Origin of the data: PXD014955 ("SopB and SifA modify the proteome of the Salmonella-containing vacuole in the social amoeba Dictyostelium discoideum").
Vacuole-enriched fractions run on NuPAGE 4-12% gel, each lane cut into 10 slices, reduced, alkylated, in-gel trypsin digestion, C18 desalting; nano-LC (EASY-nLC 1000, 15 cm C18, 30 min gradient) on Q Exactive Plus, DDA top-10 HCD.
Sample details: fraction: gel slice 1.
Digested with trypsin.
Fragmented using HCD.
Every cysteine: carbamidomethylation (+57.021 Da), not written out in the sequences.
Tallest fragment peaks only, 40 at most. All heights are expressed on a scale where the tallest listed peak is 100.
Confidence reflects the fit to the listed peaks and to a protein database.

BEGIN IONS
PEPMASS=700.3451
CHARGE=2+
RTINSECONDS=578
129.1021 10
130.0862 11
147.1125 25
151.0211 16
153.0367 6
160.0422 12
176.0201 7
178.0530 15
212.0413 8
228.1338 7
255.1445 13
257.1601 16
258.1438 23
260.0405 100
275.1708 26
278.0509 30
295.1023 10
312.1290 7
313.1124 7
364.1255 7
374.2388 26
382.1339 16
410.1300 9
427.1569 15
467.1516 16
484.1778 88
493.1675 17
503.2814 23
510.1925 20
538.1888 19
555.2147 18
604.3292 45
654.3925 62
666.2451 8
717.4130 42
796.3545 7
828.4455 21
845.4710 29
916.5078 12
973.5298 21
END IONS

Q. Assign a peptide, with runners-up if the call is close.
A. [-17.0265]-QSNNGAQLTEVQK
Match confidence: near certain, 99%

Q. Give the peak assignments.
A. 147.1125 (y1) | 275.1708 (y2) | 374.2388 (y3) | 503.2814 (y4) | 604.3292 (y5) | 717.4130 (y6) | 845.4710 (y7) | 916.5078 (y8) | 973.5298 (y9) | 313.1124 (b3) | 427.1569 (b4) | 484.1778 (b5) | 555.2147 (b6) | 796.3545 (b8) | 129.1021 (y1-H2O) | 130.0862 (y1-NH3) | 257.1601 (y2-H2O) | 258.1438 (y2-NH3) | 828.4455 (y7-NH3) | 295.1023 (b3-H2O) | 410.1300 (b4-NH3) | 467.1516 (b5-NH3) | 538.1888 (b6-NH3) | 666.2451 (b7-NH3) | 228.1338 (int. VQ)

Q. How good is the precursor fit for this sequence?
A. The m/z should be 700.3442 in theory, so the error is +1.2 ppm.